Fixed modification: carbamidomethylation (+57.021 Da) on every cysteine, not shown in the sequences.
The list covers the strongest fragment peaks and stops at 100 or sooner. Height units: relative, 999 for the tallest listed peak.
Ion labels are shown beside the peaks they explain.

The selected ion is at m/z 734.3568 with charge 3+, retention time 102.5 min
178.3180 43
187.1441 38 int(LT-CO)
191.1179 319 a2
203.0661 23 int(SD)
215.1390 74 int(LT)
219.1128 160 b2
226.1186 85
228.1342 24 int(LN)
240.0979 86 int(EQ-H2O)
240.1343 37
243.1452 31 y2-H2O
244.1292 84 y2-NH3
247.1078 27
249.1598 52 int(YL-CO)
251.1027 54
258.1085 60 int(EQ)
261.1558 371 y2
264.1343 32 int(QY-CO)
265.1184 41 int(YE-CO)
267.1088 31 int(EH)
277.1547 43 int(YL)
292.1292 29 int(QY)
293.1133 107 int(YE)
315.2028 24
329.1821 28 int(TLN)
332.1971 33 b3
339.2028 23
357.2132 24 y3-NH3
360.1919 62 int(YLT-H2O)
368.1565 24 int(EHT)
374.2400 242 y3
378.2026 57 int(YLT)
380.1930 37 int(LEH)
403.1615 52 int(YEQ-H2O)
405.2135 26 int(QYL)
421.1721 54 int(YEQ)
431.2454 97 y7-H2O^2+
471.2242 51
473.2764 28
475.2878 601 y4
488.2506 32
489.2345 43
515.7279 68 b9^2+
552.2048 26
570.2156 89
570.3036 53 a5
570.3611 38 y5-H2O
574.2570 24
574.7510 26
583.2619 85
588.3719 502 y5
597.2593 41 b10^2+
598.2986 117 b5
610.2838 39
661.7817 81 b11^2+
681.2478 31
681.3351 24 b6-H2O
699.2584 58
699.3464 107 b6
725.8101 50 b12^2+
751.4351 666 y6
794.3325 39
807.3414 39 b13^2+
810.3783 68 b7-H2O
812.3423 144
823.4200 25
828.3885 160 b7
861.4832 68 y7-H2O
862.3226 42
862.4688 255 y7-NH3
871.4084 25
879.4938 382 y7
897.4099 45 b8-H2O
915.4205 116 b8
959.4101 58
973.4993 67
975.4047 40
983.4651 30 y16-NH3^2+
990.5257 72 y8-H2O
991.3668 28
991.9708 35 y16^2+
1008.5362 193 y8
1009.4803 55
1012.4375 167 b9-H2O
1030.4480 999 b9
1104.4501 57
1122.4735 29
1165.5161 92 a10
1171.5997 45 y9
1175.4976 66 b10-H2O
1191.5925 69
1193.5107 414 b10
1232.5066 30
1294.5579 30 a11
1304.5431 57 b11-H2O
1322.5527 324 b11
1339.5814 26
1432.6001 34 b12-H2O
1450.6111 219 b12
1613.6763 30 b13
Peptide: AFLEHTESDYEQYLTLNK
Reliability: 0.90
Competing matches: nothing close
Chemical formula: C99H145N23O34 | Calculated monoisotopic mass: 2200.0324 Da | Precursor error: +7.3 ppm | Backbone bonds with an ion: 14 of 17

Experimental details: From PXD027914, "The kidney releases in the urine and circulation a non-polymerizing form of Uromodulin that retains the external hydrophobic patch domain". The sample: organism: Homo sapiens; method: Orbitrap Fusion Lumos, trypsin digest, EThcD. The proteins had been digested by trypsin. The technique used to fragment the peptides was HCD.